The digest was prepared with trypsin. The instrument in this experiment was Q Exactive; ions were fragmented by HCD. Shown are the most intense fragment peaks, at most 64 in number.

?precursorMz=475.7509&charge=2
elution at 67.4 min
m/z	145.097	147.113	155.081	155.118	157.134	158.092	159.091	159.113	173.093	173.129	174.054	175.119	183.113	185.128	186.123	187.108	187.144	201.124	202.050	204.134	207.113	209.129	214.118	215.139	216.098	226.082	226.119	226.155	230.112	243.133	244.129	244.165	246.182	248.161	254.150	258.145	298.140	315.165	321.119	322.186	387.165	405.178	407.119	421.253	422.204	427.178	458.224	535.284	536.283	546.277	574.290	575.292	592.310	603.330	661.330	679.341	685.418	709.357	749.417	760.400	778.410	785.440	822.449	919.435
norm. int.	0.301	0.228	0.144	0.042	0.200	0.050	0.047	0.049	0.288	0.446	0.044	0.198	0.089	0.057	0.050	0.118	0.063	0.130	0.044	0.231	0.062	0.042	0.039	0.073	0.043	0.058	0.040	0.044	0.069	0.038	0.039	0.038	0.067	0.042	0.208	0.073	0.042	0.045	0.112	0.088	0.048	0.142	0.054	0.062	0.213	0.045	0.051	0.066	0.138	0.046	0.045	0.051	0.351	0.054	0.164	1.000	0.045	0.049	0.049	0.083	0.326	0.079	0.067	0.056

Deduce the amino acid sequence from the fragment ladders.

The precursor's neutral mass is 949.487 Da, given m/z 475.7509 and charge 2+.

From the C-terminus, the y series, with water plus one proton (19.018) as its origin:
y1 147.113: +128.095 = K
y2 204.134: +57.021 = G
y(n) 422.204: +218.070 = a gap that may be A + M(+15.99), or M + S (this step gives no order)
y(n) 535.284: +113.080 = L/I
y(n) 592.310: +57.026 = G
y(n) 679.341: +87.031 = S
y(n) 778.410: +99.069 = V
Taking the last y ion from MH+ leaves 172.08 = a gap that may be A + T (this step gives no order)

These singly charged ions give only part of the sequence: <172.08>VSGL<218.070>GK. Each L may be isoleucine.

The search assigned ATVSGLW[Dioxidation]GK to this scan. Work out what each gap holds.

AT weighs 172.085, for the gap of 172.08.
W[Dioxidation] weighs 218.069, for the gap of 218.070.
Calculated mass 949.487 Da; observed 949.487 Da.

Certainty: 90%
Peaks accounted for:
- a2, 145.097
- y1, 147.113
- b2-H2O, 155.081
- imm(W), 159.091
- b2, 173.093
- internal TV-CO, 173.129
- internal TV-H2O, 183.113
- y2-H2O, 186.123
- y2-NH3, 187.108
- internal TV, 201.124
- y2, 204.134
- internal VSG-H2O, 226.119
- internal VSG, 244.129
- a3, 244.165
- b3-H2O, 254.150
- internal SGL, 258.145
- y3-NH3, 405.178
- y3, 422.204
- y4, 535.284
- y5, 592.310
- y6-H2O, 661.330
- y6, 679.341
- y7-H2O, 760.400
- y7, 778.410